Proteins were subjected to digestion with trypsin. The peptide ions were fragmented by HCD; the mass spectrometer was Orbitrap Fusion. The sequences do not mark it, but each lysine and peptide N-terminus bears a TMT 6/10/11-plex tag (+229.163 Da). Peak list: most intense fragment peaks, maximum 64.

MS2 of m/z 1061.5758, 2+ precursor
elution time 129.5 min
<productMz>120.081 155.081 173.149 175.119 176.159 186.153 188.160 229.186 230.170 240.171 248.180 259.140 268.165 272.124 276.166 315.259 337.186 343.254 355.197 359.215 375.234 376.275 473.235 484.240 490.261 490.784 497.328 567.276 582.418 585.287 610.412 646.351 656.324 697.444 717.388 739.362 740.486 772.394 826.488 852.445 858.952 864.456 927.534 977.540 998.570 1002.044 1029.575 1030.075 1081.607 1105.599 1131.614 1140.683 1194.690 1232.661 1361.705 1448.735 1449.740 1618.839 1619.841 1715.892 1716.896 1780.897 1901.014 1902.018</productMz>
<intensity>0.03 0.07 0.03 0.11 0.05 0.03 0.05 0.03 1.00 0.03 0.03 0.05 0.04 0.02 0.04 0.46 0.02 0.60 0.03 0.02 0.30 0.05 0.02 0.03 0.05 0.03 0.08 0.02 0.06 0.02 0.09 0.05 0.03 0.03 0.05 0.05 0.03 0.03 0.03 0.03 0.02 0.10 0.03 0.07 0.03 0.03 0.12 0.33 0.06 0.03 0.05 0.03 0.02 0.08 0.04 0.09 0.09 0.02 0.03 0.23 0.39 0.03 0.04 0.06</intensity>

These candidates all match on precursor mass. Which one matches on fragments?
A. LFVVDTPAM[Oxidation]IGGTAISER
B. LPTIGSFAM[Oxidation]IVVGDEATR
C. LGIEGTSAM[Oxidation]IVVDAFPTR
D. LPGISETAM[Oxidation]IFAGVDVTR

Option: D; peptide: LPGISETAM[Oxidation]IFAGVDVTR.

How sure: almost certain
Fragment assignments: 120.081 [imm(F)]; 175.119 [y1]; 230.170 [intact tag]; 259.140 [y2-NH3]; 268.165 [int(PGI)]; 272.124 [int(GVD)]; 276.166 [y2]; 315.259 [a1]; 343.254 [b1]; 355.197 [int(PGIS)]; 375.234 [y3]; 473.235 [y4-NH3]; 484.240 [int(PGISE)]; 490.261 [y4]; 497.328 [b3]; 582.418 [a4]; 585.287 [int(PGISET)]; 610.412 [b4]; 646.351 [y6]; 697.444 [b5]; 717.388 [y7]; 826.488 [b6]; 864.456 [y8]; 927.534 [b7]; 977.540 [y9]; 998.570 [b8]; 1029.575 [prec-CH4SO++]; 1081.607 [b9-CH4SO]; 1131.614 [y11-CH4SO]; 1194.690 [b10-CH4SO]; 1232.661 [y12-CH4SO]; 1361.705 [y13-CH4SO]; 1448.735 [y14-CH4SO]; 1449.740 [y14-CH4SO isotope]; 1618.839 [y16-CH4SO]; 1619.841 [y16-CH4SO isotope]; 1715.892 [y17-CH4SO]; 1716.896 [y17-CH4SO isotope]